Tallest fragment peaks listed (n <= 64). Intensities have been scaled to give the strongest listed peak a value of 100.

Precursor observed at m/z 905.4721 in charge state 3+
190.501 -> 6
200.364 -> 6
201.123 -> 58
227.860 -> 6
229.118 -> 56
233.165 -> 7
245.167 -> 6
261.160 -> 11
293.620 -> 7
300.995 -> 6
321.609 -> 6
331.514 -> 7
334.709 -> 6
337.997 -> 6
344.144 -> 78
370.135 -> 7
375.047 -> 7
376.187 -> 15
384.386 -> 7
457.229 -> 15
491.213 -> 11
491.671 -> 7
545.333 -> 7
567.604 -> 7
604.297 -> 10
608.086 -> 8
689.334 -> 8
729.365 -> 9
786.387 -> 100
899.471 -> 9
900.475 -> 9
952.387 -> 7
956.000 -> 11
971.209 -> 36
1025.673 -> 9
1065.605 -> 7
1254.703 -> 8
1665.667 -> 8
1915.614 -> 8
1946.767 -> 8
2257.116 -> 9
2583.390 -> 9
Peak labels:
689.334  y5
786.387  y6 +P
899.471  y7 +L
956.000  y17++
229.118  b2 +DL
344.144  b3 +D
457.229  b4 +I
604.297  b5 +F
201.123  a2
233.165  internal IF-CO
261.160  internal IF
376.187  internal DIF
900.475  y7 isotope
Top hit: DLDIFLSSVDINEGALLLPH(+57.02)FNSK [outside chance]

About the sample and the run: This sample is of Glycine max origin. Recorded for this sample: material: seed (soy ingredient); extract: Tris-HCl urea DTT PVPP buffer, tryptic digest. Proteolytic enzyme: trypsin. MS2 spectra: HCD, acquired on Q Exactive.